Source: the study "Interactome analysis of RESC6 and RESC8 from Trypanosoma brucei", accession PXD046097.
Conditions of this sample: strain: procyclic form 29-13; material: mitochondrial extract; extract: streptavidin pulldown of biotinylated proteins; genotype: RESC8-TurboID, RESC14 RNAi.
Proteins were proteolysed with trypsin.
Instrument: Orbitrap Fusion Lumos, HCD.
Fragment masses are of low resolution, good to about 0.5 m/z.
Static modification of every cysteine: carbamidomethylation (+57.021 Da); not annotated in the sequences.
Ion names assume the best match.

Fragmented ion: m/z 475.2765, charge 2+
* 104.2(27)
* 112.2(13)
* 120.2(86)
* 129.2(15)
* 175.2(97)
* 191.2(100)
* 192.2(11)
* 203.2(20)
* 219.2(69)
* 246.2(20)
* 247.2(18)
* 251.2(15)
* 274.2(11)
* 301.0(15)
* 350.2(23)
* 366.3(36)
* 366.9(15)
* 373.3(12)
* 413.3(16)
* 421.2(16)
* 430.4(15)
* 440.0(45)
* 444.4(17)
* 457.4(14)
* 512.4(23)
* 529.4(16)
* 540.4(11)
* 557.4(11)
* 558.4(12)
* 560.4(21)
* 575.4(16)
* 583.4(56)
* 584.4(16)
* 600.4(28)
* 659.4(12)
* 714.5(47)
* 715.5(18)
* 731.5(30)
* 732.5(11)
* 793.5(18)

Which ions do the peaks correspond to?
175.2 -> y1, 430.4 -> y3, 529.4 -> y4, 600.4 -> y5, 301.0 -> y5++, 731.5 -> y6, 366.3 -> y6++, 440.0 -> y7++, 219.2 -> b2, 350.2 -> b3, 421.2 -> b4, 413.3 -> y3-NH3, 512.4 -> y4-NH3, 583.4 -> y5-NH3, 714.5 -> y6-NH3, 191.2 -> a2, 104.2 -> imm(M), 120.2 -> imm(F), 584.4 -> y5-NH3 isotope, 715.5 -> y6-NH3 isotope, 732.5 -> y6 isotope

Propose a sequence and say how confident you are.
#1 AFMAVVRR | secure

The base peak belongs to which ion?
m/z 191.2 is a2: the first 2 residues (AF), charge 1+, minus CO.

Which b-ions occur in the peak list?
b2, b3 and b4.